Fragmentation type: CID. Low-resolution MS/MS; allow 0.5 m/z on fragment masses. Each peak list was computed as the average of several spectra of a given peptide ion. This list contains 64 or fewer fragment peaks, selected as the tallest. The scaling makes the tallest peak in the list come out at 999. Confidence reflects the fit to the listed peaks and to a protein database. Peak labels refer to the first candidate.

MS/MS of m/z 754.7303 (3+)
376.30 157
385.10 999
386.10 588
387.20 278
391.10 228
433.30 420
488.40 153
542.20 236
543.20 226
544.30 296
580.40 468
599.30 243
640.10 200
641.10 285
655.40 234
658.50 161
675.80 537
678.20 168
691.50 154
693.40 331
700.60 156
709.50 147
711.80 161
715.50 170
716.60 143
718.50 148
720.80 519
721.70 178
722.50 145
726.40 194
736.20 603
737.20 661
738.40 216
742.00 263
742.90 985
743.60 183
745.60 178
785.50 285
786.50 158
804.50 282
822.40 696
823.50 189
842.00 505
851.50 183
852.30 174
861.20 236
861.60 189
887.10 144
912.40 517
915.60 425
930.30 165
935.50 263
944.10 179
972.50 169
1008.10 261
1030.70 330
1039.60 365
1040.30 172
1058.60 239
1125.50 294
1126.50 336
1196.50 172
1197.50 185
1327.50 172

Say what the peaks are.
376.30: y4, 433.30: y5 +G, 580.40: y6 +F, 693.40: y7 +I, 822.40: y8 +E, 935.50: y9 +I, 675.80: y13++, 861.20: y16++ +IAW, 1039.60: y20++, 542.20: b6, 655.40: b7 +I, 726.40: b8 +A, 912.40: b9 +W, 720.80: b14++, 785.50: b15++ +E, 842.00: b16++ +I, 915.60: b17++ +F, 944.10: b18++ +G, 972.50: b19++ +G, 1008.10: b20++ +A, 1058.60: b21++ +T, 804.50: y15++ or y8-H2O, 823.50: y8 isotope

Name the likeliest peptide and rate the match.
ALSGNVIAWAESQIEIFGGATK
Match confidence: almost certain